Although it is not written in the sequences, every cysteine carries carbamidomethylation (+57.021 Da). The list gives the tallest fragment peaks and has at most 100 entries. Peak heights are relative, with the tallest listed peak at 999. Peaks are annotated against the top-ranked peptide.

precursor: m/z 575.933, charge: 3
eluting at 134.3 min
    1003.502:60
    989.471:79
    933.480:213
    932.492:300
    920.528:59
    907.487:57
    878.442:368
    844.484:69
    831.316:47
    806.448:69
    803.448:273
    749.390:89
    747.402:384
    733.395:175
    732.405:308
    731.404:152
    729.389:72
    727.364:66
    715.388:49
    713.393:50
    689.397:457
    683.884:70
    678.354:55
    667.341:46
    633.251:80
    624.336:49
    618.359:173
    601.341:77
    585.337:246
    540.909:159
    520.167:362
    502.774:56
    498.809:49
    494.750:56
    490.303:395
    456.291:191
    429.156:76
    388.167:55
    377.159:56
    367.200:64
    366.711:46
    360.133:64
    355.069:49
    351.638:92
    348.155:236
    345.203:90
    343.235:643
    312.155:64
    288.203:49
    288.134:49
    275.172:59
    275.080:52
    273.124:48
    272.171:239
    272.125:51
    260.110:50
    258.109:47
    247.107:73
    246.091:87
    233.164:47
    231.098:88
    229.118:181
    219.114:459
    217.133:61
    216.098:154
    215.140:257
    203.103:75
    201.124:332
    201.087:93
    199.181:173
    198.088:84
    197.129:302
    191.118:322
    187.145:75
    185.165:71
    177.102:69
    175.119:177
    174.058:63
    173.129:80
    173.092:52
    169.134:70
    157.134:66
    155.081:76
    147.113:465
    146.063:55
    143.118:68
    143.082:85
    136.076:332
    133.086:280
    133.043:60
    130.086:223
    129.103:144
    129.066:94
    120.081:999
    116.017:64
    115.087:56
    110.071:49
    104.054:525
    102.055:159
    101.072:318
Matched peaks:
imm. Q	101.072
imm. E	102.055
imm. M	104.054
imm. F	120.081
y1-H2O+	129.103
y1-NH3+	130.086
imm. C(cam)	133.043
y1+	147.113
b2+	246.091
y3+	343.235
b3+	360.133
int(NCL)	388.167
y4+	490.303
y8-H2O++	494.750
b4+	520.167
y5-NH3+	601.341
y5+	618.359
b5+	633.251
y6-H2O+	729.389
y6+	747.402
b7-NH3+	831.316
y7+	878.442
y8-NH3+	989.471
Putative IDs:
1. MNNCLSQMEQFPVK | 99%
Mods: only the fixed ones
Molecular formula: C72H116N20O23S3
Theoretical neutral mass: 1724.7684 Da
Share of listed intensity explained: 38%
Precursor neutral mass: 1724.777 Da
Residues the ladder does not order: M1-N2, S6-Q7, P12-V13

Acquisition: Derived from Homo sapiens. Experimental condition: material: colorectal tissue, microdissected cells (FFPE); clinical group: adenoma. Protease for the digest: trypsin. Tandem mass spectra were obtained by HCD.